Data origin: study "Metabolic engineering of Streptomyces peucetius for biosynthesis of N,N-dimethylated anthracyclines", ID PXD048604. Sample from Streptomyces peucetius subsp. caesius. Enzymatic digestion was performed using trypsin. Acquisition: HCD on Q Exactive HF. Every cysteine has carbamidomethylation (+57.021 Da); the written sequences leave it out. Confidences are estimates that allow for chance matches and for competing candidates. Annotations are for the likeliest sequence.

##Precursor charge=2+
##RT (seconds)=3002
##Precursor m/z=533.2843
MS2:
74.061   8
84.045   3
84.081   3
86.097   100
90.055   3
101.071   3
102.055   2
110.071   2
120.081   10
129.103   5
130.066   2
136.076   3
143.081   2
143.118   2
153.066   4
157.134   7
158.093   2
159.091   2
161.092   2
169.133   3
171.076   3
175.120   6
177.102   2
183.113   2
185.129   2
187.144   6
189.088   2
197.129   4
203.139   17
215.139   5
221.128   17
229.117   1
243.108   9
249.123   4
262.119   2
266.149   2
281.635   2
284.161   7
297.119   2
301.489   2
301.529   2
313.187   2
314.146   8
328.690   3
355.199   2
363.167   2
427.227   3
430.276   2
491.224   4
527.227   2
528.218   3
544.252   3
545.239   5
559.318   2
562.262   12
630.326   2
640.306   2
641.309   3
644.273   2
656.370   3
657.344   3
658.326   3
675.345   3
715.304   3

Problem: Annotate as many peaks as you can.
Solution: 90.055 y(1), 203.139 y(2), 249.123 b(2), 363.167 b(3), 491.224 b(4), 562.262 b(5), 675.345 b(6), 185.129 y(2)-H2O, 544.252 b(5)-H2O, 545.239 b(5)-NH3, 658.326 b(6)-NH3, 74.061 a(1), 221.128 a(2), 161.092 int ST-CO, 171.076 int ST-H2O, 187.144 int TL-CO, 189.088 int ST, 197.129 int TL-H2O, 215.139 int TL, 243.108 int NQ, 262.119 int FN, 313.187 int QAL, 314.146 int NQA, 427.227 int NQAL, 84.045 imm Q-NH3, 86.097 imm L/I, 101.071 imm Q, 120.081 imm F

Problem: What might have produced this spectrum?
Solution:
1. TFNQALSTLA, probability 0.99

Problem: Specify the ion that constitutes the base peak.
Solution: For m/z 86.097, the assignment is imm L/I: the immonium ion of leucine or isoleucine.